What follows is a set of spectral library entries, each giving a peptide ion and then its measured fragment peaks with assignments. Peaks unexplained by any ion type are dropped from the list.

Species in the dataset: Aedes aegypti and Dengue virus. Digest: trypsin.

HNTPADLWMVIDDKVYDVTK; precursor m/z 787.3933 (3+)
201.122 (124) = int VT
235.083 (174) = b2-NH3
248.160 (413) = y2
252.109 (712) = b2
284.124 (251) = int PAD
347.228 (236) = y3
353.156 (262) = b3
462.256 (154) = y4
468.220 (141) = b8++
625.317 (405) = y5
636.272 (391) = b6
724.388 (266) = y6
731.347 (255) = b7-H2O
732.334 (127) = b7-NH3
749.355 (1000) = b7
852.486 (182) = y7
917.426 (117) = b8-H2O
918.407 (131) = b8-NH3
935.434 (697) = b8
967.507 (230) = y8
998.469 (142) = b17-H2O++
1066.478 (436) = b9
1082.533 (564) = y9
1165.546 (238) = b10
1195.619 (621) = y10
1294.687 (370) = y11
1425.726 (311) = y12
1611.809 (132) = y13
How sure: near certain

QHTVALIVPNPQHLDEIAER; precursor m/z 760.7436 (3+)
175.119 (220) = y1
212.103 (307) = int PN
226.118 (141) = int PQ
248.114 (235) = b2-H2O
249.098 (488) = b2-NH3
266.124 (246) = b2
298.212 (163) = int ALI
350.145 (309) = b3-NH3
385.244 (108) = int TVAL
449.215 (166) = b4-NH3
491.751 (232) = y8++
520.252 (333) = b5-NH3
604.305 (571) = y10++
617.324 (247) = y5
632.350 (205) = b6-H2O
633.338 (209) = b6-NH3
650.361 (167) = b6
709.854 (484) = y12++
732.351 (231) = y6
745.435 (229) = b7-H2O
763.445 (113) = b7
844.510 (189) = b8-H2O
845.430 (383) = y7
982.495 (534) = y8
1207.607 (468) = y10
1418.702 (1000) = y12
1517.766 (116) = y13
How sure: near certain

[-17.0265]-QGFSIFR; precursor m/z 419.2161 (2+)
84.045 (308) = a1
86.097 (71) = immonium L/I
101.071 (190) = immonium Q
120.081 (1000) = immonium F
169.061 (26) = b2
175.119 (74) = y1
288.134 (24) = a3
305.161 (31) = y2-NH3
322.187 (197) = y2
385.150 (31) = b4-H2O
403.161 (20) = b4
435.271 (61) = y3
522.302 (102) = y4
How sure: near certain

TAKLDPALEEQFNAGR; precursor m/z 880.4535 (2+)
145.097 (43) = a2
173.092 (35) = b2
175.118 (29) = y1
200.139 (57) = int AK
213.087 (18) = int DP
232.139 (22) = y2
242.186 (19) = int KL
283.176 (19) = b3-H2O
284.124 (16) = int DPA
301.187 (87) = b3
303.177 (21) = y3
357.213 (134) = int KLD
386.276 (21) = a4
396.260 (114) = b4-H2O
414.271 (230) = b4
428.249 (29) = int AKLD
511.286 (24) = b5-H2O
529.297 (324) = b5
564.288 (33) = y5
616.305 (23) = y11++
692.347 (57) = y6
697.390 (16) = b7
794.409 (58) = y14++
810.476 (18) = b8
821.388 (80) = y7
950.431 (121) = y8
1063.516 (76) = y9
1134.551 (55) = y10
1214.582 (34) = y11-NH3
1231.606 (1000) = y11
1346.631 (274) = y12
1459.714 (141) = y13
How sure: near certain

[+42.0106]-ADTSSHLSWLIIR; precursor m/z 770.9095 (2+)
110.072 (422) = immonium H
114.055 (81) = b1
159.091 (164) = immonium W
171.076 (77) = int TS-H2O
175.119 (333) = y1
189.087 (120) = int TS
225.098 (98) = int SH
229.081 (186) = b2
288.203 (133) = y2
312.118 (141) = b3-H2O
330.128 (185) = b3
399.150 (210) = b4-H2O
401.287 (174) = y3
486.181 (96) = b5-H2O
514.369 (140) = y4
519.316 (178) = y8++
613.255 (116) = a6
623.241 (197) = b6-H2O
641.251 (278) = b6
656.870 (113) = y11++
700.449 (243) = y5
754.337 (144) = b7
761.905 (76) = precursor-H2O++
787.481 (1000) = y6
841.367 (112) = b8
900.565 (839) = y7
1037.624 (410) = y8
1124.656 (328) = y9
1140.534 (98) = b10
1211.689 (307) = y10
How sure: near certain